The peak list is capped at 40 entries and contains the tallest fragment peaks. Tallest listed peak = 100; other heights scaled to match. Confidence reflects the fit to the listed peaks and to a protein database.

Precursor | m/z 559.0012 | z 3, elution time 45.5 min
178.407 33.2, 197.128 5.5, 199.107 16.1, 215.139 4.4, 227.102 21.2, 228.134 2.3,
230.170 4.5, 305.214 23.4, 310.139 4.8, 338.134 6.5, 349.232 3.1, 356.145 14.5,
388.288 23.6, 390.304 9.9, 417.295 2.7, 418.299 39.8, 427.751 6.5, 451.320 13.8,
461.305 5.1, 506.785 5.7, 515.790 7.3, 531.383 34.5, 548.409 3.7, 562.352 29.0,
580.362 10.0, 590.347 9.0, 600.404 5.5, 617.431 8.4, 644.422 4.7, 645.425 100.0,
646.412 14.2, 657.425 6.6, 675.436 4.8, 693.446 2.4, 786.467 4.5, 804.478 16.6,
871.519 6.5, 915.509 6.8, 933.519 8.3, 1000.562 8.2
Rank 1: [TMTpro]-ILNPEEIE[Dehydrated]K[TMTpro] (likely); alternatively [TMTpro]-ILNPEE[Dehydrated]IEK[TMTpro] (long shot)
Observed mass: 1673.982 Da
What each peak is under the best match:
178.407 33.2 ?, 197.128 5.5 ?, 199.107 16.1 int. PE-CO, 215.139 4.4 ?, 227.102 21.2 int. PE, 228.134 2.3 int. LN,
230.170 4.5 ?, 305.214 23.4 cleaved tag, 310.139 4.8 ?, 338.134 6.5 int. PEE-H2O, 349.232 3.1 ?, 356.145 14.5 int. PEE,
388.288 23.6 ?, 390.304 9.9 a1, 417.295 2.7 ?, 418.299 39.8 b1, 427.751 6.5 ?, 451.320 13.8 y1,
461.305 5.1 ?, 506.785 5.7 y6-H2O++, 515.790 7.3 y6++, 531.383 34.5 b2, 548.409 3.7 ?, 562.352 29.0 y2,
580.362 10.0 ?, 590.347 9.0 ?, 600.404 5.5 ?, 617.431 8.4 a3, 644.422 4.7 ?, 645.425 100.0 b3,
646.412 14.2 ?, 657.425 6.6 y3-H2O, 675.436 4.8 y3, 693.446 2.4 ?, 786.467 4.5 y4-H2O, 804.478 16.6 y4,
871.519 6.5 b5, 915.509 6.8 y5-H2O, 933.519 8.3 y5, 1000.562 8.2 b6

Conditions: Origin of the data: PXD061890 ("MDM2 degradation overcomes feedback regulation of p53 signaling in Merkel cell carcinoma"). The biological material was derived from Homo sapiens. The proteins underwent trypsin digestion. Acquisition details: instrument Orbitrap Fusion Lumos, fragmentation HCD.